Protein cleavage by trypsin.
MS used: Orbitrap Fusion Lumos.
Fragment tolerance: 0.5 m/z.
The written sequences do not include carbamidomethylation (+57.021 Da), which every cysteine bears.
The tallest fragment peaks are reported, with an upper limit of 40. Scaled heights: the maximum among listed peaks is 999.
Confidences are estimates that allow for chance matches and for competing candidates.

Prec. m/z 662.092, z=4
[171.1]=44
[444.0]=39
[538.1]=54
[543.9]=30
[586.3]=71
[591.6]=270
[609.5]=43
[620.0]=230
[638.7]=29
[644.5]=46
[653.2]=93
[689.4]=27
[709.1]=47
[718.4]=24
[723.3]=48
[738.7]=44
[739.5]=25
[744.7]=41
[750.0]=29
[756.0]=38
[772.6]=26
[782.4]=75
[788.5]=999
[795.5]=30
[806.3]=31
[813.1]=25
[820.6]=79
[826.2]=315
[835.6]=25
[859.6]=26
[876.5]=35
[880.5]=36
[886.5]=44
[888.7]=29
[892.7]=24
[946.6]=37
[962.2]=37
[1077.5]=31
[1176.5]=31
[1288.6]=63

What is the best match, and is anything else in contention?
1. AVLPLIREEHAKSDAEYHYFTR (99%)

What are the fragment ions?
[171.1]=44 b2+
[444.0]=39 unknown
[538.1]=54 unknown
[543.9]=30 unknown
[586.3]=71 y4+
[591.6]=270 unknown
[609.5]=43 unknown
[620.0]=230 unknown
[638.7]=29 unknown
[644.5]=46 unknown
[653.2]=93 unknown
[689.4]=27 unknown
[709.1]=47 y11++
[718.4]=24 unknown
[723.3]=48 y5+
[738.7]=44 unknown
[739.5]=25 unknown
[744.7]=41 unknown
[750.0]=29 unknown
[756.0]=38 unknown
[772.6]=26 unknown
[782.4]=75 unknown
[788.5]=999 y19+++
[795.5]=30 unknown
[806.3]=31 unknown
[813.1]=25 y13++
[820.6]=79 unknown
[826.2]=315 y20+++
[835.6]=25 unknown
[859.6]=26 unknown
[876.5]=35 unknown
[880.5]=36 b16++
[886.5]=44 y6+
[888.7]=29 unknown
[892.7]=24 b8+
[946.6]=37 unknown
[962.2]=37 b17++
[1077.5]=31 unknown
[1176.5]=31 unknown
[1288.6]=63 y10+

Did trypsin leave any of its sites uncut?
Cleavage was missed after R7 and K12, for a total of 2.

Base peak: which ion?
The signal at m/z 788.5 is annotated y19+++: the last 19 residues (PLIREEHAKSDAEYHYFTR), charge 3+.

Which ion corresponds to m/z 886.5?
That's y6+ at m/z 886.5, in other words the last 6 residues (YHYFTR), charge 1+.

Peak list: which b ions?
b2, b8, b16 and b17.